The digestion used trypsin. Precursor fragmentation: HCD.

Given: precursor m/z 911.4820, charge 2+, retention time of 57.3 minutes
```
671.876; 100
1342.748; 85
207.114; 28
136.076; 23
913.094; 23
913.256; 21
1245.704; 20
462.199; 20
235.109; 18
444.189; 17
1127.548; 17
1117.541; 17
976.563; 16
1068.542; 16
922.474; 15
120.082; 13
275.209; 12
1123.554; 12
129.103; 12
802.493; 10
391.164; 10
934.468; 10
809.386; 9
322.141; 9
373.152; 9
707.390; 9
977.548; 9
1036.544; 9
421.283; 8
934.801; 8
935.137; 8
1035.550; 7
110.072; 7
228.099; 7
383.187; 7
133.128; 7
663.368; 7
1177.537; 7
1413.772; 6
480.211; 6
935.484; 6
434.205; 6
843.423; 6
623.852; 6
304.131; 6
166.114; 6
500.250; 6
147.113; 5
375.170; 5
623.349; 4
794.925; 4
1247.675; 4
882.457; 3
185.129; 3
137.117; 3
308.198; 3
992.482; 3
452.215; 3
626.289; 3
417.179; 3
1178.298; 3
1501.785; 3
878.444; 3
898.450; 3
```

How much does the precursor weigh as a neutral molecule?
Using (m/z − 1.00728) × 2, the mass is 1820.949 Da.

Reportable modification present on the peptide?
Yes, the peptide has carbamidomethylation on C12.

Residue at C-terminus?
Lysine, written K.

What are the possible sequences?
SFSSAPPLILTC(+57.02)SADKK (confidence 0.99)

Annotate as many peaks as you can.
147.113 (y1); 275.209 (y2); 809.386 (y7); 922.474 (y8); 1035.550 (y9); 623.349 (y11^2); 1342.748 (y12); 671.876 (y12^2); 1413.772 (y13); 707.390 (y13^2); 235.109 (b2); 322.141 (b3); 480.211 (b5); 129.103 (y1-18); 663.368 (y12-17^2); 304.131 (b3-18); 391.164 (b4-18); 462.199 (b5-18); 207.114 (a2); 452.215 (a5); 308.198 (internal-PPL); 375.170 (internal-LTC(+57.02)); 421.283 (internal-PPLI); 120.082 (immonium F)

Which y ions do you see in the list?
y1, y2, y7, y8, y9, y11, y12 and y13.

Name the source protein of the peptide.
Protein AF-9 (MLLT3, P42568), residues 309 to 325.

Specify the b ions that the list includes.
b2, b3 and b5.